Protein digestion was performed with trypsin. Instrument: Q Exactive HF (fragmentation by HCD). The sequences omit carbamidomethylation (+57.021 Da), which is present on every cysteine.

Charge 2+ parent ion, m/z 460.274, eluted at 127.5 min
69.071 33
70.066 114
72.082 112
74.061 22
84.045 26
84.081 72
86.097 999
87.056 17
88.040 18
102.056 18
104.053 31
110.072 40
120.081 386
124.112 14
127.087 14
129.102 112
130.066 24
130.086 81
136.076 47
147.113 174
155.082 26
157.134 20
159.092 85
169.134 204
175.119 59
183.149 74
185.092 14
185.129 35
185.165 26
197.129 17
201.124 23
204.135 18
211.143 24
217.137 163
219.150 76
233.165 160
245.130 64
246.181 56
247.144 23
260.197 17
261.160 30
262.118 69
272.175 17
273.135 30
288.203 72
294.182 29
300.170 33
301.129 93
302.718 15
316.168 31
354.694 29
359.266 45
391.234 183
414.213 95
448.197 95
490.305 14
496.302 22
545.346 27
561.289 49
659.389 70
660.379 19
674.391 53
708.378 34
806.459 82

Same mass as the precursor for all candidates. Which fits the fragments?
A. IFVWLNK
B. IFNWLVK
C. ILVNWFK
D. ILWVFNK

Candidate B. The b and y ions that match come to 4 for A, 8 for B, 3 for C and 4 for D.

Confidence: 99%
Peaks accounted for:
ion	m/z
immonium V	72.082
immonium K-NH3	84.081
immonium L/I	86.097
immonium N	87.056
immonium F	120.081
y(1)-H2O	129.102
y(1)-NH3	130.086
y(1)	147.113
immonium W	159.092
a(2)	233.165
y(2)	246.181
b(2)	261.160
internal FN	262.118
internal WL-CO	272.175
internal NW-CO	273.135
internal WL	300.170
internal NW	301.129
y(3)	359.266
internal NWL	414.213
internal FNW	448.197
y(4)	545.346
b(4)	561.289
y(5)	659.389
y(6)	806.459